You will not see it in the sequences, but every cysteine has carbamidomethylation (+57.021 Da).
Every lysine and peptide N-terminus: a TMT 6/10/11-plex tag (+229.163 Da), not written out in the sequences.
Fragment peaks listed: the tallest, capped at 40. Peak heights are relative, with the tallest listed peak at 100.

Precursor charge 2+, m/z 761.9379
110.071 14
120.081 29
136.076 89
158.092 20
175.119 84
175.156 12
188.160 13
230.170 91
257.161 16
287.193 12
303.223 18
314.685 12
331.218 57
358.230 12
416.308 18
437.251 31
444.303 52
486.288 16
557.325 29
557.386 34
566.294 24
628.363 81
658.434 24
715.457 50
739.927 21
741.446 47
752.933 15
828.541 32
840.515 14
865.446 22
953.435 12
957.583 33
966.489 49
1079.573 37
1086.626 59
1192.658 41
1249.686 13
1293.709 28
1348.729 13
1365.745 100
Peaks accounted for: {"y1": 175.12, "y3": 437.25, "y4": 566.29, "y7": 865.45, "y8": 966.49, "y9": 1079.57, "y10": 1192.66, "b1": 331.22, "b2": 444.30, "b3": 557.39, "b4": 658.43, "b5": 715.46, "b6": 828.54, "b7": 957.58, "b8": 1086.63, "b9": 1249.69, "y1-NH3": 158.09, "y2-NH3": 257.16, "a1": 303.22, "a2": 416.31, "precursor-H2O^2": 752.93, "imm Y": 136.08, "intact tag": 230.17}
Leading candidate: TLITGLEEYVR - near certain, 99%
PTMs: only the fixed ones | Chemical formula: C66[13C]4H116N15[15N]O21 | Source protein: Large proline-rich protein BAG6 (BAG6, P46379) | Residues: 810-820 | Observed mass: 1521.861 Da | Order taken from the database: none

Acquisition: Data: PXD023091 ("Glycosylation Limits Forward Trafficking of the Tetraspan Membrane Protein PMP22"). Sampled organism(s): Homo sapiens. Conditions of this sample: strain: HEK293; material: cell lysate; treatment: anti-myc co-immunoprecipitation (PMP22 bait); extract: anti-myc immunoprecipitate; method: TMT 6-plex, MudPIT LC-MS/MS. The protease here was trypsin. MS/MS fragmentation: HCD.